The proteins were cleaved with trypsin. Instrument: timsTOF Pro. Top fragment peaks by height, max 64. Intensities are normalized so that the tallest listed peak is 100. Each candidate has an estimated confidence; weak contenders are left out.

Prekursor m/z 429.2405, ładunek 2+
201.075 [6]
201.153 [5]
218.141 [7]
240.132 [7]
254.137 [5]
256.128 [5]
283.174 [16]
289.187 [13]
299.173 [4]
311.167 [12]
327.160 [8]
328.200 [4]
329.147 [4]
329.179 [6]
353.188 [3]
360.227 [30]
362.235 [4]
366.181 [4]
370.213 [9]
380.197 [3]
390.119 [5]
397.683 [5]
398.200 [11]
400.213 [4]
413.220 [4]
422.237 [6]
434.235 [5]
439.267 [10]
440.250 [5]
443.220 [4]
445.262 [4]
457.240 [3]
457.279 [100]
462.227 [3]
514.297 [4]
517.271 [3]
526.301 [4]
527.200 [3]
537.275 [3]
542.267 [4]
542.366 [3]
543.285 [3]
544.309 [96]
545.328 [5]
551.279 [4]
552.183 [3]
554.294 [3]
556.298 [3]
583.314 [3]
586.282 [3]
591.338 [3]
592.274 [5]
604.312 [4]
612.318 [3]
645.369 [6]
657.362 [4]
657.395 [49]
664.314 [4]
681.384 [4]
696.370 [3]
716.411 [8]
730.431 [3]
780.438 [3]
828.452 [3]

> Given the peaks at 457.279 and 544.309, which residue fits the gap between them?
Subtraction gives 87.030, which matches the residue mass of serine (S) (87.032).

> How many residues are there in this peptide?
Peptide length = 9 residues.

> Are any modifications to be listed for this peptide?
No reportable modification.

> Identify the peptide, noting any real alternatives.
EALSPAAAK
Posterior probability: 0.99
Other possibilities: none

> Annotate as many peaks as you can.
256.128 (internal SPA); 289.187 (y3); 360.227 (y4); 440.250 (y5-NH3); 457.279 (y5); 526.301 (y6-H2O); 544.309 (y6); 551.279 (b6-H2O); 657.395 (y7)

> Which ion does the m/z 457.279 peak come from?
m/z 457.279 corresponds to y5, i.e. the last 5 residues (PAAAK), charge 1+.

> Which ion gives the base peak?
m/z 457.279 = y5; the last 5 residues (PAAAK), charge 1+.

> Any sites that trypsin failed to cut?
Missed sites: 0.